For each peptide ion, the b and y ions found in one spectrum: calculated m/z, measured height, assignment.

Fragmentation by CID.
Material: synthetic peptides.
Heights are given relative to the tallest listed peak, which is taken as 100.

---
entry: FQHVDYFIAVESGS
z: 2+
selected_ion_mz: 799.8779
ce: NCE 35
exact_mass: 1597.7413
ms2:
  250.103: 3  # y3
  276.134: 1  # b2
  379.146: 27  # y4
  413.193: 4  # b3
  469.214: 1  # b7^2+
  478.214: 14  # y5
  512.262: 3  # b4
  525.756: 2  # b8^2+
  549.251: 31  # y6
  561.274: 11  # b9^2+
  610.809: 17  # b10^2+
  627.289: 8  # b5
  662.314: 25  # y12^2+
  662.336: 25  # y7
  675.330: 34  # b11^2+
  718.846: 45  # b12^2+
  726.344: 4  # y13^2+
  747.357: 41  # b13^2+
  809.404: 4  # y8
  937.420: 19  # b7
  972.467: 4  # y9
  1050.504: 60  # b8
  1087.494: 3  # y10
  1121.542: 39  # b9
  1186.563: 2  # y11
  1220.610: 100  # b10
  1323.622: 1  # y12
  1349.652: 24  # b11
  1436.684: 1  # b12
  1451.680: 1  # y13
  1493.706: 1  # b13

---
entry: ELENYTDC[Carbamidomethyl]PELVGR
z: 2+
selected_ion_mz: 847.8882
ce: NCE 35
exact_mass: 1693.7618
ms2:
  243.134: 1  # b2
  331.209: 18  # y3
  372.177: 6  # b3
  415.713: 1  # y7^2+
  444.293: 17  # y4
  473.227: 1  # y8^2+
  486.219: 2  # b4
  573.336: 2  # y5
  605.282: 2  # y10^2+
  649.283: 24  # b5
  662.304: 4  # y11^2+
  670.388: 85  # y6
  726.825: 20  # y12^2+
  750.330: 11  # b6
  783.367: 4  # y13^2+
  830.419: 100  # y7
  865.357: 11  # b7
  945.446: 43  # y8
  1025.388: 20  # b8
  1046.494: 86  # y9
  1122.441: 1  # b9
  1209.557: 23  # y10
  1251.483: 7  # b10
  1323.600: 17  # y11
  1364.568: 18  # b11
  1452.642: 4  # y12
  1463.636: 62  # b12
  1520.657: 3  # b13

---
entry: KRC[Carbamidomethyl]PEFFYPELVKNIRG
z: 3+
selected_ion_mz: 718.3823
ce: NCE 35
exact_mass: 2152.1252
ms2:
  223.121: 1  # b3^2+
  230.137: 1  # y4^2+
  232.140: 2  # y2
  285.203: 3  # b2
  294.185: 2  # y5^2+
  336.168: 1  # b5^2+
  343.719: 1  # y6^2+
  345.224: 4  # y3
  400.261: 8  # y7^2+
  409.703: 7  # b6^2+
  445.234: 2  # b3
  459.267: 25  # y4
  464.782: 6  # y8^2+
  483.237: 8  # b7^2+
  513.309: 75  # y9^2+
  542.287: 34  # b4
  564.768: 36  # b8^2+
  587.362: 45  # y5
  594.840: 22  # y10^2+
  613.295: 10  # b9^2+
  668.375: 7  # y11^2+
  671.329: 37  # b5
  677.816: 18  # b10^2+
  686.431: 45  # y6
  734.358: 13  # b11^2+
  741.909: 4  # y12^2+
  783.892: 9  # b12^2+
  799.515: 24  # y7
  818.398: 10  # b6
  847.940: 12  # b13^2+
  854.956: 4  # y14^2+
  904.961: 3  # b14^2+
  928.557: 15  # y8
  934.972: 6  # y15^2+
  961.503: 5  # b15^2+
  965.466: 18  # b7
  1013.022: 7  # y16^2+
  1025.610: 100  # y9
  1039.554: 1  # b16^2+
  1128.530: 45  # b8
  1188.674: 8  # y10
  1225.582: 1  # b9
  1335.742: 1  # y11
  1354.625: 3  # b10
  1467.709: 2  # b11
  1482.810: 1  # y12
  1566.777: 1  # b12
  1611.853: 1  # y13

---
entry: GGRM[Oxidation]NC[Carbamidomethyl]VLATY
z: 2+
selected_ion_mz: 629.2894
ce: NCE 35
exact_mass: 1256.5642
ms2:
  182.081: 3  # y1
  266.618: 1  # b5^2+
  271.151: 1  # b3
  283.129: 30  # y2
  354.166: 11  # y3
  418.187: 1  # b4
  452.710: 2  # b8^2+
  467.250: 8  # y4
  488.229: 16  # b9^2+
  532.230: 8  # b5
  538.752: 100  # b10^2+
  566.318: 2  # y5
  572.268: 1  # y9^2+
  692.260: 2  # b6
  726.349: 1  # y6
  791.329: 18  # b7
  840.392: 1  # y7
  904.413: 31  # b8
  975.450: 48  # b9
  987.427: 1  # y8
  1076.498: 6  # b10
  1200.550: 1  # y10

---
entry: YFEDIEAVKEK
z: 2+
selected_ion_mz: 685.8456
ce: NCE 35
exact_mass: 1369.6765
ms2:
  276.155: 7  # y2
  311.139: 25  # b2
  352.203: 1  # y6^2+
  404.250: 19  # y3
  408.745: 2  # y7^2+
  440.182: 8  # b3
  466.258: 2  # y8^2+
  503.319: 13  # y4
  530.780: 25  # y9^2+
  555.209: 25  # b4
  574.356: 28  # y5
  604.314: 37  # y10^2+
  612.793: 1  # b10^2+
  668.293: 20  # b5
  703.398: 44  # y6
  797.335: 6  # b6
  816.483: 44  # y7
  868.372: 9  # b7
  931.509: 56  # y8
  967.441: 13  # b8
  1060.552: 100  # y9
  1095.536: 2  # b9
  1207.620: 8  # y10
  1224.578: 12  # b10

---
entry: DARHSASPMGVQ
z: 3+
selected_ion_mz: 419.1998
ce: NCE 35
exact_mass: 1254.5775
ms2:
  147.076: 8  # y1
  172.090: 1  # b3^2+
  187.071: 1  # b2
  246.145: 1  # y2
  284.135: 1  # b5^2+
  303.166: 1  # y3
  319.654: 1  # b6^2+
  363.170: 1  # b7^2+
  411.696: 1  # b8^2+
  434.207: 1  # y4
  457.213: 1  # y9^2+
  477.217: 3  # b9^2+
  480.231: 1  # b4
  505.727: 13  # b10^2+
  531.260: 1  # y5
  535.264: 1  # y10^2+
  555.261: 100  # b11^2+
  567.263: 1  # b5
  570.783: 1  # y11^2+
  618.292: 1  # y6
  638.300: 1  # b6
  689.329: 1  # y7
  725.333: 1  # b7
  822.385: 1  # b8
  953.426: 1  # b9
  1010.447: 1  # b10

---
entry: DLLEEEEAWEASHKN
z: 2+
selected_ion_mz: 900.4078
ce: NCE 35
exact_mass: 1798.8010
ms2:
  261.156: 5  # y2
  342.202: 11  # b3
  398.215: 19  # y3
  436.206: 1  # y7^2+
  471.245: 13  # b4
  485.247: 32  # y4
  536.246: 4  # y9^2+
  556.284: 45  # y5
  600.288: 14  # b5
  665.289: 15  # y11^2+
  685.326: 54  # y6
  729.330: 43  # b6
  729.810: 43  # y12^2+
  770.334: 6  # b13^2+
  786.352: 84  # y13^2+
  834.381: 43  # b14^2+
  858.373: 32  # b7
  871.406: 100  # y7
  929.410: 49  # b8
  942.443: 68  # y8
  1071.485: 51  # y9
  1115.489: 38  # b9
  1200.528: 54  # y10
  1244.532: 30  # b10
  1315.569: 18  # b11
  1329.571: 49  # y11
  1402.601: 8  # b12
  1458.613: 30  # y12
  1539.660: 12  # b13
  1571.697: 6  # y13
  1667.755: 1  # b14
  1684.781: 1  # y14

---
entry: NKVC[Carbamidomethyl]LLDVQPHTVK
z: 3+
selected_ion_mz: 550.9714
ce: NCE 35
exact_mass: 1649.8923
ms2:
  174.118: 1  # y3^2+
  242.648: 2  # y4^2+
  243.145: 17  # b2
  246.181: 4  # y2
  291.174: 11  # y5^2+
  308.168: 1  # b5^2+
  342.214: 13  # b3
  347.229: 8  # y3
  355.203: 4  # y6^2+
  364.710: 5  # b6^2+
  404.737: 23  # y7^2+
  422.223: 17  # b7^2+
  462.251: 9  # y8^2+
  471.758: 16  # b8^2+
  484.288: 11  # y4
  502.244: 12  # b4
  518.793: 14  # y9^2+
  535.787: 26  # b9^2+
  575.335: 4  # y10^2+
  581.341: 100  # y5
  584.313: 5  # b10^2+
  615.328: 19  # b5
  652.843: 10  # b11^2+
  655.350: 29  # y11^2+
  703.366: 7  # b12^2+
  704.884: 45  # y12^2+
  709.399: 19  # y6
  728.412: 12  # b6
  752.901: 12  # b13^2+
  768.932: 6  # y13^2+
  808.468: 10  # y7
  843.439: 43  # b7
  923.495: 15  # y8
  942.508: 8  # b8
  1036.579: 3  # y9
  1070.566: 4  # b9
  1149.663: 1  # y10
  1309.693: 1  # y11

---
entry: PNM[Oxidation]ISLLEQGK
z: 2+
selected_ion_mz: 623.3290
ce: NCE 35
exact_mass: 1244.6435
ms2:
  204.134: 5  # y2
  212.103: 16  # b2
  332.193: 15  # y3
  344.205: 1  # y6^2+
  359.138: 37  # b3
  387.721: 1  # y7^2+
  444.263: 12  # y8^2+
  461.235: 33  # y4
  472.222: 34  # b4
  517.781: 3  # y9^2+
  559.254: 10  # b5
  574.320: 42  # y5
  672.339: 6  # b6
  687.404: 27  # y6
  774.436: 100  # y7
  785.423: 11  # b7
  887.520: 49  # y8
  914.465: 12  # b8
  1034.555: 33  # y9
  1042.524: 7  # b9
  1099.545: 2  # b10
  1148.598: 10  # y10

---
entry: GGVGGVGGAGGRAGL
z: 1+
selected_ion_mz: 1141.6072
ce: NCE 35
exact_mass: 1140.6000
ms2:
  328.162: 1  # b5
  416.262: 3  # y4
  427.230: 2  # b6
  473.283: 3  # y5
  484.251: 1  # b7
  530.305: 9  # y6
  541.273: 1  # b8
  601.342: 4  # y7
  612.310: 8  # b9
  658.363: 15  # y8
  669.331: 5  # b10
  715.385: 17  # y9
  726.353: 2  # b11
  814.453: 4  # y10
  871.474: 17  # y11
  882.454: 100  # b12
  928.496: 18  # y12
  953.491: 20  # b13
  1010.513: 37  # b14
  1027.564: 29  # y13
  1084.586: 11  # y14

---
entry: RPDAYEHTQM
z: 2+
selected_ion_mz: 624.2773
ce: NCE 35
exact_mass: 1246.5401
ms2:
  254.161: 21  # b2
  278.117: 8  # y2
  302.148: 1  # b5^2+
  323.137: 1  # y5^2+
  369.188: 27  # b3
  379.165: 11  # y3
  435.199: 24  # b7^2+
  440.187: 5  # y7^2+
  440.225: 5  # b4
  485.723: 39  # b8^2+
  516.224: 17  # y4
  546.227: 1  # y9^2+
  549.752: 100  # b9^2+
  603.289: 15  # b5
  645.266: 4  # y5
  732.331: 38  # b6
  808.329: 2  # y6
  869.390: 52  # b7
  879.367: 19  # y7
  970.438: 33  # b8
  994.393: 14  # y8
  1091.446: 3  # y9
  1098.496: 1  # b9

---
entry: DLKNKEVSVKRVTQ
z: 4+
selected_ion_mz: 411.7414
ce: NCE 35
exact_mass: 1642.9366
ms2:
  147.076: 4  # y1
  179.110: 1  # b3^2+
  200.455: 1  # b5^3+
  211.134: 1  # y5^3+
  229.118: 5  # b2
  236.132: 1  # b4^2+
  243.469: 2  # b6^3+
  244.157: 1  # y6^3+
  248.124: 1  # y2
  252.150: 1  # y4^2+
  276.492: 1  # b7^3+
  300.179: 1  # b5^2+
  305.503: 1  # b8^3+
  306.191: 1  # y8^3+
  316.198: 3  # y5^2+
  338.526: 1  # b9^3+
  347.193: 2  # y3
  349.205: 1  # y9^3+
  357.213: 4  # b3
  364.701: 7  # b6^2+
  365.732: 3  # y6^2+
  381.224: 1  # b10^3+
  391.903: 12  # y10^3+
  409.248: 1  # y7^2+
  414.235: 1  # b7^2+
  429.917: 11  # y11^3+
  433.258: 3  # b11^3+
  457.751: 5  # b8^2+
  458.782: 26  # y8^2+
  471.256: 3  # b4
  472.616: 100  # y12^3+
  499.963: 32  # b13^3+
  503.294: 6  # y4
  510.311: 16  # y13^3+
  523.304: 13  # y9^2+
  571.332: 1  # b10^2+
  587.351: 2  # y10^2+
  599.351: 7  # b5
  631.389: 4  # y5
  644.373: 4  # y11^2+
  649.383: 1  # b11^2+
  698.917: 1  # b12^2+
  708.420: 1  # y12^2+
  728.394: 1  # b6
  730.457: 1  # y6
  749.441: 1  # b13^2+
  817.489: 1  # y7
  827.462: 1  # b7
  914.494: 1  # b8
  916.557: 1  # y8
  1013.563: 1  # b9
  1045.600: 1  # y9
  1141.658: 1  # b10

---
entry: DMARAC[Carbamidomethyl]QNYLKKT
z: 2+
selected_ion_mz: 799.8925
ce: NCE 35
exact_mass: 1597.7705
ms2:
  247.075: 1  # b2
  248.160: 3  # y2
  318.112: 1  # b3
  353.144: 1  # b6^2+
  376.255: 5  # y3
  417.173: 1  # b7^2+
  474.195: 4  # b8^2+
  474.213: 4  # b4
  489.340: 2  # y4
  545.250: 2  # b5
  555.726: 12  # b9^2+
  563.290: 1  # y9^2+
  612.268: 2  # b10^2+
  641.340: 1  # y10^2+
  652.403: 3  # y5
  676.316: 1  # b11^2+
  676.859: 2  # y11^2+
  705.281: 4  # b6
  740.363: 100  # b12^2+
  742.379: 26  # y12^2+
  766.446: 3  # y6
  833.339: 4  # b7
  894.504: 1  # y7
  947.382: 8  # b8
  1054.535: 1  # y8
  1110.446: 20  # b9
  1125.572: 1  # y9
  1223.530: 63  # b10
  1281.673: 1  # y10
  1351.625: 31  # b11
  1352.710: 12  # y11